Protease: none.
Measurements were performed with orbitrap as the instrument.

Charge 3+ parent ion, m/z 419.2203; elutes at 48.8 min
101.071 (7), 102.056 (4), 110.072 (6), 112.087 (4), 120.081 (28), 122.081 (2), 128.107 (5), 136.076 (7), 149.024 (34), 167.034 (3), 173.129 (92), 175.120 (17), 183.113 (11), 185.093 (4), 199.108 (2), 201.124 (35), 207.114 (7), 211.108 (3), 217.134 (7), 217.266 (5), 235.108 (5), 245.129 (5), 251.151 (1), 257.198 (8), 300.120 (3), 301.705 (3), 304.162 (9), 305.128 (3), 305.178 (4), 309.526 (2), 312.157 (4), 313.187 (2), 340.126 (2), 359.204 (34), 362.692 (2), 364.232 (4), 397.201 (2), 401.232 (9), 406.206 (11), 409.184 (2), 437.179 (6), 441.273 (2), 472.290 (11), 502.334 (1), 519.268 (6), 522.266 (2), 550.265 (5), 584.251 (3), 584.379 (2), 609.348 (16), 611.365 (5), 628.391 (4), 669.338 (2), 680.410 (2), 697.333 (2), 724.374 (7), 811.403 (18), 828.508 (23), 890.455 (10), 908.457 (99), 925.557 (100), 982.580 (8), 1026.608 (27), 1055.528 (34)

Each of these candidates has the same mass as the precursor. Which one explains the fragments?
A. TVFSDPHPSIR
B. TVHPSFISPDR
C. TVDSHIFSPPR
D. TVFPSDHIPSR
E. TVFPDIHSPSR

TVFPSDHIPSR, listed as D.

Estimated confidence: 99%
Peak labels: 110.072: immonium H, 112.087: immonium R-NH3, 120.081: immonium F, 173.129: a2, 175.120: y1, 183.113: b2-H2O, 185.093: int(PS), 201.124: b2, 245.129: y2-NH3, 251.151: int(HI), 300.120: int(PSD), 305.178: y5++, 340.126: int(SDH), 359.204: y3, 362.692: y6++, 397.201: y7-H2O++, 406.206: y7++, 437.179: int(PSDH), 472.290: y4, 519.268: y9-H2O++, 550.265: int(PSDHI), 609.348: y5, 724.374: y6, 811.403: y7, 890.455: y8-H2O, 908.457: y8, 1055.528: y9